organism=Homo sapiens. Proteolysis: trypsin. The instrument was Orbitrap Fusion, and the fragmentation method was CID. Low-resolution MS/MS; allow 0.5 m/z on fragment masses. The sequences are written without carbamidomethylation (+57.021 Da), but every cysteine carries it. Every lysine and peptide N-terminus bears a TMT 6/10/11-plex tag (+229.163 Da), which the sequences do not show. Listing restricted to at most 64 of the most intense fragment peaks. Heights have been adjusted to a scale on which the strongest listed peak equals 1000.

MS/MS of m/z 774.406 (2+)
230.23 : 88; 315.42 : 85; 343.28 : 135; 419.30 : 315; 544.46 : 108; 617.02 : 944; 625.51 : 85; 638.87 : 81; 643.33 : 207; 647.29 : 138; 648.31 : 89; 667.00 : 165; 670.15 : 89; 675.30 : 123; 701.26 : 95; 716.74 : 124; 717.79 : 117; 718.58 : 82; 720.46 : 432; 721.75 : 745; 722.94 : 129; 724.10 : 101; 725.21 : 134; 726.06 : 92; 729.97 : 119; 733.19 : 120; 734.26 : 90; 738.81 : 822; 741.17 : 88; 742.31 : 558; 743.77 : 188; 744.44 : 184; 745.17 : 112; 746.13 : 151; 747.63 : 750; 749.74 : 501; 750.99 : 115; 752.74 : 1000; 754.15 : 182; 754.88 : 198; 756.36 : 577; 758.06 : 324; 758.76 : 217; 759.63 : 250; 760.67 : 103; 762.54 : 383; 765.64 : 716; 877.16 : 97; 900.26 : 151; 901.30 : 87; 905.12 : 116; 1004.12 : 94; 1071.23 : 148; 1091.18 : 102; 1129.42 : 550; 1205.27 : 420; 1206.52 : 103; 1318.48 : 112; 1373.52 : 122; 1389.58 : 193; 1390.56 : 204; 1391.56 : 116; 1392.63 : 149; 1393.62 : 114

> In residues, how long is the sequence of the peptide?
11 residues in total.

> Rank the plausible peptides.
INSVEQNDMLR [very strong]

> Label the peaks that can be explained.
419.30	y_3
905.12	y_7
1091.18	y_9
1205.27	y_10
343.28	b_1
544.46	b_3
643.33	b_4
900.26	b_6
1129.42	b_8
1373.52	b_10
765.64	precursor-H2O²⁺
901.30	b_6 isotope

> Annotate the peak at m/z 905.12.
m/z 905.12 is identified as y_7, representing the last 7 residues (EQNDMLR), charge 1+.

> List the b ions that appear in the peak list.
b1, b3, b4, b6, b8 and b10.